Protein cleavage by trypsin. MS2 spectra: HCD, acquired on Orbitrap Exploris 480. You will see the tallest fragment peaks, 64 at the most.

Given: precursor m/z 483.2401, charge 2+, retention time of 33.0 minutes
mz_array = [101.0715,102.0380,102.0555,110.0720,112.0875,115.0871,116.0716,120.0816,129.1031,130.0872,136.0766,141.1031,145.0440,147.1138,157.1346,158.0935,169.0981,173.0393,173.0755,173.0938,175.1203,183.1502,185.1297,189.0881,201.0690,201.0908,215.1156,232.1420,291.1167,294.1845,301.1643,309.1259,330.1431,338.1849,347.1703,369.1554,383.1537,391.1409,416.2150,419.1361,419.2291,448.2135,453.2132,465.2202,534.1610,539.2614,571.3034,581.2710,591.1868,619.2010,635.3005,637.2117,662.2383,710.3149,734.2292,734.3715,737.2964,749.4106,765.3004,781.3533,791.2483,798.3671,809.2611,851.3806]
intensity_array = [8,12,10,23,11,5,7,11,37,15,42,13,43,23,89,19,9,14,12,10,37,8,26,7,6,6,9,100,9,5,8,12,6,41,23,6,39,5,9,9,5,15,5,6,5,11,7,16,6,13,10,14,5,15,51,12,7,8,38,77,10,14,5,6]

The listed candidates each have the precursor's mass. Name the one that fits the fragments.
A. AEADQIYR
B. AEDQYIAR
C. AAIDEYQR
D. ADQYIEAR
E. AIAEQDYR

Selected: E, AIAEQDYR.

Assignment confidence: 99%
Peaks accounted for:
mz,ion
175.1203,y(1) +R
338.1849,y(2) +Y
453.2132,y(3) +D
581.2710,y(4) +Q
710.3149,y(5) +E
781.3533,y(6) +A
185.1297,b(2) +AI
158.0935,y(1)-NH3
157.1346,a(2)
101.0715,immonium Q
102.0555,immonium E
112.0875,immonium R-NH3
136.0766,immonium Y